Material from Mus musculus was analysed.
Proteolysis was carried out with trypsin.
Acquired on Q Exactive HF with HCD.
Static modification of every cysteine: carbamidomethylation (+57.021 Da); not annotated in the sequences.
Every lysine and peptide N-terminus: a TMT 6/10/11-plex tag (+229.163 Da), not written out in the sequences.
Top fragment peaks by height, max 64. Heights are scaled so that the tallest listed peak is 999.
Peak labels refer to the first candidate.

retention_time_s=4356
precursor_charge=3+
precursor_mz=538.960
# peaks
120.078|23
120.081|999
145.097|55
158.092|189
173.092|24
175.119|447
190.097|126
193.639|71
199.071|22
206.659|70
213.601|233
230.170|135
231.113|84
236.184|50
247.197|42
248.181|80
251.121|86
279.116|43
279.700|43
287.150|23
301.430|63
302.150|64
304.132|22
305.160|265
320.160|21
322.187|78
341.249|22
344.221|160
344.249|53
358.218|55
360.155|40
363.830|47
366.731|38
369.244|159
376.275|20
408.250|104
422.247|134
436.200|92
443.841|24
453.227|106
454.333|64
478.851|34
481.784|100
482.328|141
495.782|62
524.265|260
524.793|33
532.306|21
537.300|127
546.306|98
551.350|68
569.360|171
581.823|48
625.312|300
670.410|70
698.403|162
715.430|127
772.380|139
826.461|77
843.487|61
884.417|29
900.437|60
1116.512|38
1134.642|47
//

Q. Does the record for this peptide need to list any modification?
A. No, none to report.

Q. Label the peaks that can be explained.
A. 120.081 = immonium F; 145.097 = TA-28 internal; 158.092 = y1-17; 173.092 = TA internal; 175.119 = y1; 193.639 = b1^2+; 230.170 = tag ion; 251.121 = MF-28 internal; 279.116 = MF internal; 302.150 = FTA-18 internal; 304.132 = TAM internal; 305.160 = y2-17; 320.160 = FTA internal; 322.187 = y2; 358.218 = b4^2+; 422.247 = b5^2+; 436.200 = y3-17; 453.227 = y3; 482.328 = b2-17; 495.782 = b6^2+; 524.265 = y4; 537.300 = b7-18^2+; 546.306 = b7^2+; 569.360 = b3-17; 581.823 = b8^2+; 625.312 = y5; 698.403 = b4-17; 715.430 = b4; 772.380 = y6; 826.461 = b5-17; 843.487 = b5; 900.437 = y7; 1116.512 = y9

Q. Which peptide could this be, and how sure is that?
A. RISEQFTAMFR - very high

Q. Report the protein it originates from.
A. Tubulin beta-3 chain (Tubb3, Q9ERD7), residues 380 to 390 (not unique: other genes encoding it, 5).

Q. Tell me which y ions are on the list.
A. y1, y2, y3, y4, y5, y6, y7 and y9.

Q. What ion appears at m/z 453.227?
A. m/z 453.227 is labelled y3, which refers to the last 3 residues (MFR), charge 1+.

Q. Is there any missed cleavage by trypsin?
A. Cleavage was missed after R1, for a total of 1.